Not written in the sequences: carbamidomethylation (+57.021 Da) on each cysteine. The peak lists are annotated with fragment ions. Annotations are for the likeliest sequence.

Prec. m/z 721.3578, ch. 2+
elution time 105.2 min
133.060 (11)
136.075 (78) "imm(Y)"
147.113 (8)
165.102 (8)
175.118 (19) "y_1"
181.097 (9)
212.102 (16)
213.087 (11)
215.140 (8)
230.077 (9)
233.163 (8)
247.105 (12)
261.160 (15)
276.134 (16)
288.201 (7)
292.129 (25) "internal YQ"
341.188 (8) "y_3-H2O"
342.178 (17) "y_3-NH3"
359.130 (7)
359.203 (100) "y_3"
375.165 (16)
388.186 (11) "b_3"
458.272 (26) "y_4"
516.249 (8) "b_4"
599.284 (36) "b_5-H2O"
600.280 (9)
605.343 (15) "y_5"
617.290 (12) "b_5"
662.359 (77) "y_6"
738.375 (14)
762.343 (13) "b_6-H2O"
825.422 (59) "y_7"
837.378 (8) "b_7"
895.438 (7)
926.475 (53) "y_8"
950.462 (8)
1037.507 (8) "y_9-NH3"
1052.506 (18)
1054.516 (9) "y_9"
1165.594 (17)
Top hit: [Gln->pyro-Glu]-QIYQTYGFVPSR
Posterior probability: 99%
Competing matches: none found
Elemental formula: C68H96N16O19; Calculated monoisotopic mass: 1440.7038 Da; Matched intensity: 71%; Cleavages seen: 8 of 11; Source protein: Heat shock 70 kDa protein 13 (HSPA13, P48723); Location: 270-281; Measured neutral mass: 1440.701 Da; Stretches of unproven order: Q1-Y3, P10-S11

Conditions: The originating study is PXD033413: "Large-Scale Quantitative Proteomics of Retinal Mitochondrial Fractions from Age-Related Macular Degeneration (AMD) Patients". Source organism: Homo sapiens. Sample conditions: material: retinal pigment epithelium, organelle-enriched fraction; clinical group: no AMD (Minnesota Grading System stage 1). Enzyme: trypsin. MS instrument: Orbitrap Fusion Lumos.